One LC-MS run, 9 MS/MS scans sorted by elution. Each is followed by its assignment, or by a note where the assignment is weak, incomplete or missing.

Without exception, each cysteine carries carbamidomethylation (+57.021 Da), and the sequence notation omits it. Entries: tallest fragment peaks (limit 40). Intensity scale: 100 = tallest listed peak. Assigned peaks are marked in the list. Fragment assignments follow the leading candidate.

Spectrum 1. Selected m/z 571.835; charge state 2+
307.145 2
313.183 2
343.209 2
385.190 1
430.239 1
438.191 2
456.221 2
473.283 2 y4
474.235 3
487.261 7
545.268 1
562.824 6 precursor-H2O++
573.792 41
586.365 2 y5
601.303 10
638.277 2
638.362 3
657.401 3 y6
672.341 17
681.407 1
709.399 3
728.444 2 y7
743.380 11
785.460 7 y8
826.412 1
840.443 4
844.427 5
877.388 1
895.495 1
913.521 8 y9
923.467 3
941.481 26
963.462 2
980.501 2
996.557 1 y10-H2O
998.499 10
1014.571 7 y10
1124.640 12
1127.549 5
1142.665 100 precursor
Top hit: KTQGAAINALR
Match confidence: 90%
Matched intensity: 43%
Cleavages seen: 7 of 10

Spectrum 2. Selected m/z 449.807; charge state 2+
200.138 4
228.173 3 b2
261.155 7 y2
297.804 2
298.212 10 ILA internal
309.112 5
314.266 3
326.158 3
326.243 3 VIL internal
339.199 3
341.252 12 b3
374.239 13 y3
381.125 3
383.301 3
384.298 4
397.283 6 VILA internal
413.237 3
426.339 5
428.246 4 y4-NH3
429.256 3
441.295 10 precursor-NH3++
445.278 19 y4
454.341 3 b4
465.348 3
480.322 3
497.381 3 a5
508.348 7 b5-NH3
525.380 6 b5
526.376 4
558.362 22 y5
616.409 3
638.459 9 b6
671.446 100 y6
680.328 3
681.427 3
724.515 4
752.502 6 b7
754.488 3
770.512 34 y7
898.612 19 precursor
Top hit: KVILALNK
Match confidence: 99%
Matched intensity: 82%
Cleavages seen: 7 of 7

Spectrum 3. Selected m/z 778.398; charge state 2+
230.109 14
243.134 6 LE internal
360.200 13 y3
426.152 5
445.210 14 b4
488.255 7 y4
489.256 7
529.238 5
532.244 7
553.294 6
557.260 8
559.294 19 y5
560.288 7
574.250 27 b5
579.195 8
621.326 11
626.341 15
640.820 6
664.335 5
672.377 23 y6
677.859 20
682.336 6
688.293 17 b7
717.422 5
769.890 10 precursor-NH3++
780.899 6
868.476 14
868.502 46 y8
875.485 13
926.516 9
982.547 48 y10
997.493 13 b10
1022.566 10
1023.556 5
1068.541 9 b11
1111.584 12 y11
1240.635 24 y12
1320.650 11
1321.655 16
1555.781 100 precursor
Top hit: AMLEEGGPVLAQGQR
Match confidence: 99%
Matched intensity: 64%
Cleavages seen: 8 of 14

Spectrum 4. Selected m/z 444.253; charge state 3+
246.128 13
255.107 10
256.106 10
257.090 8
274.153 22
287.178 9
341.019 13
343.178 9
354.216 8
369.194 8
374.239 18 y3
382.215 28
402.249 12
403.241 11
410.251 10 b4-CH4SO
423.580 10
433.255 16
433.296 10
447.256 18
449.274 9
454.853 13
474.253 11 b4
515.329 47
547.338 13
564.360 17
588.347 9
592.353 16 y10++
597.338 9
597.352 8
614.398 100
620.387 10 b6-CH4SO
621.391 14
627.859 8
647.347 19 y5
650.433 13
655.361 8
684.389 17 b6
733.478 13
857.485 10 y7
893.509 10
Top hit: M(+15.99)GLRPILCINK
Match confidence: 85%
Matched intensity: 18%
Cleavages seen: 4 of 10

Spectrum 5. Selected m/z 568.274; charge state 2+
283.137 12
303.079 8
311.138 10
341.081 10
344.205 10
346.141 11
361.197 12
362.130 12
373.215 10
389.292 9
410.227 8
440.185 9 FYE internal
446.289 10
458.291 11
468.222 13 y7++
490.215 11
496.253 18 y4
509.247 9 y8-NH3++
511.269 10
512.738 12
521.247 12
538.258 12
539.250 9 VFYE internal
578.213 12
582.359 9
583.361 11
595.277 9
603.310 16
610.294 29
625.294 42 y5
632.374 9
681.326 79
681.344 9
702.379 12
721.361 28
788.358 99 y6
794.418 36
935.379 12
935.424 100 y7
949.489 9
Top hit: TVFYESFSR
Match confidence: 99%
Matched intensity: 39%
Cleavages seen: 4 of 8

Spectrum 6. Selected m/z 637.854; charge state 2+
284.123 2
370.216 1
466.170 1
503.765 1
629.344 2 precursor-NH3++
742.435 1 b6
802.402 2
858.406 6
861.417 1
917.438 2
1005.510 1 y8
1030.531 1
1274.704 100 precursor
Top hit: RLPFVEMQVR
Match confidence: 60%

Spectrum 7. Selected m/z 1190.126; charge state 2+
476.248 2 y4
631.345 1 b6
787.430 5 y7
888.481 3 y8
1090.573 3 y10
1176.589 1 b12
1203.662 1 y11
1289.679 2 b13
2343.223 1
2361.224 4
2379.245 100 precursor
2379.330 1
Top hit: TPITAFNTTTGAITTTPTISDVR
Match confidence: 90%
Matched intensity: 95%
Cleavages seen: 6 of 22

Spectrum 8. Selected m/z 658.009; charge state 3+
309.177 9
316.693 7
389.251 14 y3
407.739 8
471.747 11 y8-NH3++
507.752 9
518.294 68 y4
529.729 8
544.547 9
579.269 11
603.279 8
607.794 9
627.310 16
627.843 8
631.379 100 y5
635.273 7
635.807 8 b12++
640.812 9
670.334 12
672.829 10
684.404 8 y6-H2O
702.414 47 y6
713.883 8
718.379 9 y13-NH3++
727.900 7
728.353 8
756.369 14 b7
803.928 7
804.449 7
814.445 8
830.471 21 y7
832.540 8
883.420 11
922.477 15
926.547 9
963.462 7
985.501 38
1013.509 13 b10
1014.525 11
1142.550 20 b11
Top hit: GYEVAHVSGLEQALETLR
Match confidence: 90%
Matched intensity: 54%
Cleavages seen: 7 of 17

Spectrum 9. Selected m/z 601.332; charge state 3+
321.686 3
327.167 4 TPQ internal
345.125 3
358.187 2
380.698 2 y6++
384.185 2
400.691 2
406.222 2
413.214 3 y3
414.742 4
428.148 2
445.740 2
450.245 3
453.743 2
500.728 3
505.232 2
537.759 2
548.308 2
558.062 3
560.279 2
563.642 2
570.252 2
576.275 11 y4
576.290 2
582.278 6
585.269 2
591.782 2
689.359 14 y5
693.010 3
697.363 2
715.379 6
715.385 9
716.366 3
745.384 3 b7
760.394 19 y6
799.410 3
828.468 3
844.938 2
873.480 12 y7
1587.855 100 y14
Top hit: LTPQTFGALIALYEHK
Match confidence: 99%
Matched intensity: 66%
Cleavages seen: 7 of 15

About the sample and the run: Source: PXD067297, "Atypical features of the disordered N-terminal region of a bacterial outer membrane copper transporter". The biological material was derived from Caulobacter vibrioides NA1000. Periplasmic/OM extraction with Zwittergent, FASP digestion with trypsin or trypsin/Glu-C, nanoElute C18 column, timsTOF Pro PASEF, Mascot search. Recorded for this sample: strain: NA1000; medium: PYE. The protein sample was treated with trypsin for digestion. MS used: timsTOF Pro.